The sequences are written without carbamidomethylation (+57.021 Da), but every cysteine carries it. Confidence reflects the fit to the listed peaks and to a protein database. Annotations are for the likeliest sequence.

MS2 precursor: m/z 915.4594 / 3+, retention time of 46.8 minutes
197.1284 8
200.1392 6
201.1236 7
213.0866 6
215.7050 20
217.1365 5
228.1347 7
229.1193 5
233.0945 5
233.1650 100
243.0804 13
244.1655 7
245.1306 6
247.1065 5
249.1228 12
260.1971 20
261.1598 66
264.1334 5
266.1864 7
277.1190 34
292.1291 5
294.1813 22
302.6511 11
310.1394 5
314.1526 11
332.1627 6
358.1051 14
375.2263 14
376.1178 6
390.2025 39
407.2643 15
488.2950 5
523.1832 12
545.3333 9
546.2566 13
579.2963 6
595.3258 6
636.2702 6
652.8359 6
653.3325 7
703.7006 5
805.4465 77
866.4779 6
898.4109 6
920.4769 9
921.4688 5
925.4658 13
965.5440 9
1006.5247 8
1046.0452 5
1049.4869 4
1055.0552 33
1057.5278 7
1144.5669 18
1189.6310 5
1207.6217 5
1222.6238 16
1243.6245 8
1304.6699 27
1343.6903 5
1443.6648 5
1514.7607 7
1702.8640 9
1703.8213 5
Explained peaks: a2 at 233.17, y7 at 805.45, b2 at 261.16, b3 at 390.20, int FE at 277.12, y20^2+ at 1055.06, int PPV at 294.18, y2 at 260.20, y10 at 1144.57, int PPVL at 407.26, int EMD-H2O at 358.11, y3 at 375.23, int PYGID at 546.26, int FEMD at 523.18, int FE-CO at 249.12, y16 at 1702.86, y5 at 545.33, y8 at 920.48, int PV at 197.13, y19^2+ at 1006.52, y11 at 1243.62, y9 at 1057.53, int ID-CO at 201.12, y14 at 1514.76, int EMD at 376.12, int DP at 213.09, int PPVLGM at 595.33, b5 at 636.27, int DPP at 310.14, y20-H2O^2+ at 1046.05, int ID at 229.12
Ranked matches:
  IFEMDPPVLGMGTLVSHDPYGIDLK | almost certain
PTMs: none | Formula: C125H194N28O37S2 | Theoretical neutral mass: 2743.3601 Da | Error: -1.4 ppm | Cleavages seen: 14 of 24 | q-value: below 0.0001 | Protein's organism: Echinococcus multilocularis | Measured neutral mass: 2743.356 Da

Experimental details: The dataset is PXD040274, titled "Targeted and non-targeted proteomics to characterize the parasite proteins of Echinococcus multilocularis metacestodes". The sample analysed here came from Echinococcus multilocularis. The study characterises the proteome of in vitro grown Echinococcus multilocularis metacestodes, comparing vesicle tissue, vesicle fluid and conditioned culture medium, plus vesicle fluid from infected mice, and uses targeted proteomics to follow uptake of HA-tagged antigen B subunits. Proteins were proteolysed with trypsin. Fragmentation method: HCD.